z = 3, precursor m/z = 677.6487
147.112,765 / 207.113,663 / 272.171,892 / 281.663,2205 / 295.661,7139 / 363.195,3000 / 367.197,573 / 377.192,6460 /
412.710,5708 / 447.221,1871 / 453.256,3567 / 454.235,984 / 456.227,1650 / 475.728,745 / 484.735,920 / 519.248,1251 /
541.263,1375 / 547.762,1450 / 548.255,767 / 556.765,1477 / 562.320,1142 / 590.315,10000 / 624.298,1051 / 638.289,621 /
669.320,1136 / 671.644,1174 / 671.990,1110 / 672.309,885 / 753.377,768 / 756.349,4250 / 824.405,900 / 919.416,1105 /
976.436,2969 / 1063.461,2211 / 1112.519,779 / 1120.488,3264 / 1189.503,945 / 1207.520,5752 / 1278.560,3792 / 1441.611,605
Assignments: b(5) 590.315, b(5)^2 295.661, b(6)^2 377.192, y(12) 1207.520, b(7)^2 412.710, y(7) 756.349, y(13) 1278.560, b(4) 453.256, y(11) 1120.488, y(9) 976.436, y(10) 1063.461, b(8)-18^2 447.221, b(8)^2 456.227, b(11)^2 556.765, b(11)-18^2 547.762, y(5) 541.263, b(10)-18^2 519.248, prec-18^3 671.644, a(5) 562.320, y(6) 669.320, y(8) 919.416, y(12)-18 1189.503, b(9)^2 484.735, b(11) 1112.519, b(6) 753.377, b(11)-17^2 548.255, y(1) 147.112, b(9)-18^2 475.728, b(12)^2 638.289, y(14) 1441.611, y(3) 367.197
Sequences that fit:
1. RPAQHYASGSGYSQSSGYK (0.99)
Mods: none; Chemical formula: C87H127N27O30; Monoisotopic mass: 2029.9242 Da; Intensity explained: 87%; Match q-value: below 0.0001; Species: Nasonia vitripennis; Neutral mass: 2029.924 Da; Residues the ladder does not order: R1-Q4, G17-Y18

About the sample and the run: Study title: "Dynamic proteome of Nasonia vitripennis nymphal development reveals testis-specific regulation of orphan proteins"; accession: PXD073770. The sample originates from Nasonia vitripennis. Proteins were proteolysed with trypsin. The peptides were measured on Q Exactive HF.